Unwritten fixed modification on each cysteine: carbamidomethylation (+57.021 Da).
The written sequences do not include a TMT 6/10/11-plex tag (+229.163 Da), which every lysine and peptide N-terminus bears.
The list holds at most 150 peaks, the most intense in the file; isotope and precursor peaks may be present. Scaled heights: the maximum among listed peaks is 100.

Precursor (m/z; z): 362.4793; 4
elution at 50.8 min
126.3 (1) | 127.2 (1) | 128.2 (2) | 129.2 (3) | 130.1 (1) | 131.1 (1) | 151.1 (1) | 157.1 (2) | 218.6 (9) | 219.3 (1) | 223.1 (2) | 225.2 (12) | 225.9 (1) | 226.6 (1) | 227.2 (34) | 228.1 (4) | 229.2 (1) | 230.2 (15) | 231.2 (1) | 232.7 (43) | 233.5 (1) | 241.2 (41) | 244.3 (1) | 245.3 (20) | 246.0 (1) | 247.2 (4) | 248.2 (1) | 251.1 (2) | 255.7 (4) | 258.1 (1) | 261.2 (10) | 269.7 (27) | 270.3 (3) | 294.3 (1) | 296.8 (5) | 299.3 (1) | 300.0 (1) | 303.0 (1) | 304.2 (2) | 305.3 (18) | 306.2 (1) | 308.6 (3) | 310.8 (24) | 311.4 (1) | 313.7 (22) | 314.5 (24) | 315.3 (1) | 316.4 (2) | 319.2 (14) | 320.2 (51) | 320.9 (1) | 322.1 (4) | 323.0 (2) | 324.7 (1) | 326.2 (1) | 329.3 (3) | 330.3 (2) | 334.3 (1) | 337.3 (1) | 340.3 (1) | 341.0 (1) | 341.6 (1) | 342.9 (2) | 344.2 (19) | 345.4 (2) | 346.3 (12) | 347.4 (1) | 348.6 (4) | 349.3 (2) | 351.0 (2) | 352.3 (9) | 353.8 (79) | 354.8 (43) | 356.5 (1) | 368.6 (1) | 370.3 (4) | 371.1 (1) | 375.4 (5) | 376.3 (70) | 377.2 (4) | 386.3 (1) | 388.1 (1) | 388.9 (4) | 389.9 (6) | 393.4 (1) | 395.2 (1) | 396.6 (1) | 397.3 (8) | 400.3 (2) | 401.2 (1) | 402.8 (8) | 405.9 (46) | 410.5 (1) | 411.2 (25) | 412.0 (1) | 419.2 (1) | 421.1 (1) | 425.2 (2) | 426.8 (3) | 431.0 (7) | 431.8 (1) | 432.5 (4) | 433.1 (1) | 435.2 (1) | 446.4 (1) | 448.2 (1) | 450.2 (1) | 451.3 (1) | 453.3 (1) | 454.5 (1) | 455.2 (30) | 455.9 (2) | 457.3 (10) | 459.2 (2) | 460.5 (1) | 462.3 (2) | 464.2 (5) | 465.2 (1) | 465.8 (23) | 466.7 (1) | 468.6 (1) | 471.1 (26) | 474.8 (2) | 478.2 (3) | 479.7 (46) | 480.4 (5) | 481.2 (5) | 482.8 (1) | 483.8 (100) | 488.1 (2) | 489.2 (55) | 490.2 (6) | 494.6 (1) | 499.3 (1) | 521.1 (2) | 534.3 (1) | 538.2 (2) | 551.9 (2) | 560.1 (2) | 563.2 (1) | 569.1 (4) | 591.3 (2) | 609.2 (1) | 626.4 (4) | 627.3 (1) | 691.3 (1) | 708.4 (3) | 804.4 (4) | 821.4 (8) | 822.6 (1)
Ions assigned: 376.3 [y(1)], 489.2 [y(2)], 245.3 [y(2)(2+)], 626.4 [y(3)], 313.7 [y(3)(2+)], 370.3 [y(4)(2+)], 405.9 [y(5)(2+)], 455.2 [y(6)(2+)], 483.8 [y(7)(2+)], 344.2 [b(1)], 481.2 [b(2)], 241.2 [b(2)(2+)], 538.2 [b(3)], 269.7 [b(3)(2+)], 319.2 [b(4)(2+)], 708.4 [b(5)], 821.4 [b(6)], 411.2 [b(6)(2+)], 479.7 [b(7)(2+)], 320.2 [b(7)(3+)], 377.2 [y(1) isotope], 490.2 [y(2) isotope], 627.3 [y(3) isotope], 822.6 [b(6) isotope]
Peptide matches: {"NHGVALHLK": "99%"}
Modifications: only the fixed ones; Mass error: +0.6 ppm; Bond coverage: 8 of 8; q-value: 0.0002; Protein's organism: Paratrimastix pyriformis

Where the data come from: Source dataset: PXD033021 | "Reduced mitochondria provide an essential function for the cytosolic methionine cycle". Species of origin: Paratrimastix pyriformis. The digestion used trypsin. Instrument: Orbitrap Fusion (fragmentation by CID). Fragment m/z values are accurate only to about 0.5.